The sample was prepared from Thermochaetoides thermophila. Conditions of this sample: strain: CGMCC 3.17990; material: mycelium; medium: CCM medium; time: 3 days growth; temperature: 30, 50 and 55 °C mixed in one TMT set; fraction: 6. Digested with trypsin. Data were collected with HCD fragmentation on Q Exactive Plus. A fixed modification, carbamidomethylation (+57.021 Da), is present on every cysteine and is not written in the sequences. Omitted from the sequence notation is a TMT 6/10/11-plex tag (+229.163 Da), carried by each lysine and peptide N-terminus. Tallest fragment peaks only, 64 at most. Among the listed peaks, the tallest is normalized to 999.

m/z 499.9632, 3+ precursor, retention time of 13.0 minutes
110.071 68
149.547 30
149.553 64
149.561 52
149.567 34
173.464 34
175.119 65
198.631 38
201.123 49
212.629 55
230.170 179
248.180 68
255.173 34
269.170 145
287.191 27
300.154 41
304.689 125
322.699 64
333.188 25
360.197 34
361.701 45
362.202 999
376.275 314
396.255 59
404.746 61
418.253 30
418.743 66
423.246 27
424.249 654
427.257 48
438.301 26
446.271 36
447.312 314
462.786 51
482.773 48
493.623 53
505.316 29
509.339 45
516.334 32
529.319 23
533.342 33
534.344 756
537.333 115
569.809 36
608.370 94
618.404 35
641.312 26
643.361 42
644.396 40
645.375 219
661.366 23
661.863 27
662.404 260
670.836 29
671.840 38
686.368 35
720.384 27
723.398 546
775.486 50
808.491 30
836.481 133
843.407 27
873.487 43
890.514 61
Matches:
- GHIADLQSAK [firm, 99%]
Modified residues: only the fixed ones; Chemical formula: C60[13C]8H114N16[15N]2O19; Cleavages seen: 9 of 9; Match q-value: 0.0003; From protein: Uncharacterized protein (CTHT_0031770, G0S4V1); Species: Chaetomium thermophilum; Order not fixed by the main ion series: none
Assigned peaks: b5++ = 362.20; y3 = 534.34; b2 = 424.25; b5 = 723.40; y2 = 447.31; y1 = 376.28; y4 = 662.40; y4-NH3 = 645.38; tag ion = 230.17; b3++ = 269.17; b6 = 836.48; b4++ = 304.69; b3 = 537.33; b4 = 608.37; immonium H = 110.07; b6++ = 418.74; y4-H2O++ = 322.70; y6 = 890.51; a2 = 396.26; b2++ = 212.63; y5 = 775.49; b7++ = 482.77; a3 = 509.34; y6-NH3 = 873.49; int(IAD) = 300.15; y4-H2O = 644.40; y3-H2O = 516.33; a6 = 808.49; b1 = 287.19